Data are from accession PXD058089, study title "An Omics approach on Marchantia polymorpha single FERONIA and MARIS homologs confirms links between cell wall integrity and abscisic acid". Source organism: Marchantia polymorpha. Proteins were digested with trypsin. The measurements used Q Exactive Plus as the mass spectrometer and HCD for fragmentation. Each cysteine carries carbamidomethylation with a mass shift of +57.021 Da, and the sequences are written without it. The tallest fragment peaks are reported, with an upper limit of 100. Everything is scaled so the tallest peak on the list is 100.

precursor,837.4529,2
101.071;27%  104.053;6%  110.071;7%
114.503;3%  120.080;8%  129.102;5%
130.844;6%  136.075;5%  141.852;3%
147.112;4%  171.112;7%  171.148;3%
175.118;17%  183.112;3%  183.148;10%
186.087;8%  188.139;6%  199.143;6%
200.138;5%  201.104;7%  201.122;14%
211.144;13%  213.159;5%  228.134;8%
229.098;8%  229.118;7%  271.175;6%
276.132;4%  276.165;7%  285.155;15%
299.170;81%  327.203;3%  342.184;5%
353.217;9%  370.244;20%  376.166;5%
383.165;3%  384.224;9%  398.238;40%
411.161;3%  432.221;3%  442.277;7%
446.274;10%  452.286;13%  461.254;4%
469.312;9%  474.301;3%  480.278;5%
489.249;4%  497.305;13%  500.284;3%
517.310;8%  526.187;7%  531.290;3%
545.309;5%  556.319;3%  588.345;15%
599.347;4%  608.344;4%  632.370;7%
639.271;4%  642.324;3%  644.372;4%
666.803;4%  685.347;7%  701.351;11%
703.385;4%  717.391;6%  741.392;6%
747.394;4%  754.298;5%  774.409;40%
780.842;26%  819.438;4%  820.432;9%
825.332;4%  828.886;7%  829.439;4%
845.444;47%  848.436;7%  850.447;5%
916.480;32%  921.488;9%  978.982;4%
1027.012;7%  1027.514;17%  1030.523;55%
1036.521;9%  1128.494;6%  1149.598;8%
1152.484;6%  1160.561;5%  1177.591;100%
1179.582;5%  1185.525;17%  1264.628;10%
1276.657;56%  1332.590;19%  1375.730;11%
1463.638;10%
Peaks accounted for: 175.118: y1 +R, 276.165: y2 +T, 446.274: y4 +GL, 517.310: y5 +A, 588.345: y6 +A, 717.391: y7 +E, 774.409: y8 +G, 845.444: y9 +A, 916.480: y10 +A, 1030.523: y11 +N, 1177.591: y12 +F, 1276.657: y13 +V, 1375.730: y14 +V, 171.112: b2 +LG, 299.170: b3 +Q, 398.238: b4 +V, 497.305: b5 +V, 644.372: b6 +F, 500.284: y5-NH3, 1160.561: y12-NH3, 480.278: b5-NH3, 741.392: b7-NH3, 271.175: a3, 370.244: a4, 469.312: a5, 171.148: int VV-CO, 186.087: int GQ, 199.143: int VV, 200.138: int QV-CO, 228.134: int QV, 285.155: int GQV, 327.203: int QVV, 384.224: int GQVV, 432.221: int VFNA, 101.071: immonium Q, 120.080: immonium F
ID: LGQVVFNAAGEAAGLTR - 0.99
Mods: none
Monoisotopic mass: 1672.8897 Da
Error: +0.9 ppm
Bond coverage: 14 of 16
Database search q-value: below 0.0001
Source protein: NAD(P)-binding domain-containing protein (AXG93_685s1050, A0A176WFE3)
Position in protein: 450-466
Organism: Marchantia polymorpha
Residues whose order the peaks leave open: L1-G2, G14-L15